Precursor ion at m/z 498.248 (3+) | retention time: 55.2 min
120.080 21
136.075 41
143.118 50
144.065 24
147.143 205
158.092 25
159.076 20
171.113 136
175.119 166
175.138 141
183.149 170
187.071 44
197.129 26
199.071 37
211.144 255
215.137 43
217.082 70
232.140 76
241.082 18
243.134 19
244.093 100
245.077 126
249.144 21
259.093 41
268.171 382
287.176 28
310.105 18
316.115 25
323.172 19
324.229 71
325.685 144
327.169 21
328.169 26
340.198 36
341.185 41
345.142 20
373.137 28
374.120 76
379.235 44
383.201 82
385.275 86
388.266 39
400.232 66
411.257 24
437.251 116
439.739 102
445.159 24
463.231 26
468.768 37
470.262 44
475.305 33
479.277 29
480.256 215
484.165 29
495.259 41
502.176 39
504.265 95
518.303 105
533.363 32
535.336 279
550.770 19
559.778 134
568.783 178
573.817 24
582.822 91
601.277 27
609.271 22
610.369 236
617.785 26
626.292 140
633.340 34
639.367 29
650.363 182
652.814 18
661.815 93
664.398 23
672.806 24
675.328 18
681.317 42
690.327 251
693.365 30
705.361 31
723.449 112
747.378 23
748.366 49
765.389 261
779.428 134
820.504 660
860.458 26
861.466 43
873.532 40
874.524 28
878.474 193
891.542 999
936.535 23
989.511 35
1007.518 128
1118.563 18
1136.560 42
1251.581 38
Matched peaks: 268.17: y4++ | 535.34: y4 | 765.39: y6 | 690.33: y12++ | 878.47: y7 | 650.36: y5 | 568.78: y9++ | 175.12: y1 | 325.69: y5++ | 626.29: y10++ | 171.11: b2 | 559.78: y9-H2O++ | 1007.52: y8 | 245.08: int DE | 439.74: y7++ | 244.09: int GAD | 504.27: y8++ | 661.82: y11++ | 383.20: y6++ | 374.12: int DEE | 232.14: y2 | 217.08: int DE-CO | 143.12: a2 | 748.37: y6-NH3 | 187.07: int AD | 215.14: int EI-CO | 1136.56: y9 | 681.32: y12-H2O++ | 259.09: int EE | 495.26: y8-H2O++ | 388.27: y3 | 1251.58: y10 | 989.51: y8-H2O | 633.34: y5-NH3 | 373.14: int GADE | 860.46: y7-H2O | 617.79: y10-NH3++ | 316.12: int ADE | 158.09: y1-NH3 | 445.16: int ADEE | 747.38: y6-H2O | 120.08: imm. F | 159.08: int AD-CO | 243.13: int EI | 241.08: int EE-H2O | 652.81: y11-H2O++
Possible sequences:
  IGADEEIDDFK(me2)GR (probable, 90%)
Elemental formula: C64H101N17O24 | Calculated mass: 1491.7205 Da | Explained intensity: 47% | Bonds covered: 12 of 12 | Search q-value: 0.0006 | Organism: Mus musculus | Precursor neutral mass: 1491.722 Da | Order not fixed by the main ion series: none

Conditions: The sample analysed here came from Mus musculus. Sample details: strain: C57BL/6; material: primary cortical neurons (embryonic, 7 days in vitro); medium: neurobasal medium with B27; extract: N-terminal peptide enrichment (TAILS); fraction: fraction 1. Proteolysis was carried out with trypsin. The peptide ions were fragmented by HCD; the mass spectrometer was LTQ Orbitrap.